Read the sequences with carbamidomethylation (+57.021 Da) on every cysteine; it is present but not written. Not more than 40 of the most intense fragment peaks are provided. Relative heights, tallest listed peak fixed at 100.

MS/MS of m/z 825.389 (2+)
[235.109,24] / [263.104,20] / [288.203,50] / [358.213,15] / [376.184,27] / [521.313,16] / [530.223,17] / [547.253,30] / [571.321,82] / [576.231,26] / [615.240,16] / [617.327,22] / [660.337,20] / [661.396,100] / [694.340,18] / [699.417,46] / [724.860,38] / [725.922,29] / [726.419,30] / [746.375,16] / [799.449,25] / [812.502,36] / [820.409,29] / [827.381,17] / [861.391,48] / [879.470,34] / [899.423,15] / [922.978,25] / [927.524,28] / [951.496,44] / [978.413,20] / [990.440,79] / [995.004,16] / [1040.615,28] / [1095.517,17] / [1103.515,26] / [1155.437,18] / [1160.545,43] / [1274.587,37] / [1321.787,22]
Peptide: DFLNGLEDEDIDVR - 99%
Modifications: none
Chemical formula: C70H108N18O28
Intensity explained: 34%
Cleavages seen: 8 of 13
Residues whose order the peaks leave open: D1-F2, D10-R14
Fragment annotation: 990.440 (y8), 861.391 (y7), 1160.545 (y10), 1274.587 (y11), 547.253 (b5), 376.184 (b3), 1103.515 (y9), 235.109 (a2), 617.327 (y5), 660.337 (b6), 263.104 (b2), 694.340 (y12²⁺), 530.223 (b5-NH3), 746.375 (y6)

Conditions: Material from Adineta vaga was analysed. Sample conditions: material: whole animal soluble protein extract. Proteins were digested with trypsin. Tandem mass spectra were obtained on timsTOF Pro.